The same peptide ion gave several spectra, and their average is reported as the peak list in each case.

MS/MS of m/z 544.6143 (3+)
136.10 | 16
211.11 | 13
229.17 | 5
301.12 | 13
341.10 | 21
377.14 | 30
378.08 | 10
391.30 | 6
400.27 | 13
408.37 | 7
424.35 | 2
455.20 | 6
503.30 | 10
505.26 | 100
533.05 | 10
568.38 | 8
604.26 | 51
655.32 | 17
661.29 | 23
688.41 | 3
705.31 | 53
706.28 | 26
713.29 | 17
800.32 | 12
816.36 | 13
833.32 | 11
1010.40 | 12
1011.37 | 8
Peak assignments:
- 377.14: y3
- 505.26: y4
- 604.26: y5
- 705.31: y6
- 833.32: y7
- 533.05: y10^2
- 568.38: b5
- 655.32: b6
- 400.27: b8^2
- 229.17: y2-17
- 688.41: y6-17
- 816.36: y7-17
- 408.37: y7-18^2
- 391.30: b8-18^2
- 455.20: b9-18^2
- 1010.40: b10-18
- 378.08: y3 isotope
- 706.28: y6 isotope
- 1011.37: b10-18 isotope
Proposed sequence: LRPNSSGSQTVQMAR [very high, 99%]
Formula: C65H114N24O23S
Calculated mass: 1630.8209 Da
Matched intensity: 75%
Backbone bonds with an ion: 7 of 14
Order taken from the database: L1-S5, G7-S8, M13-R15

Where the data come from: Source organism: Zea mays. Fragmented by HCD. Fragment m/z values are accurate only to about 0.5.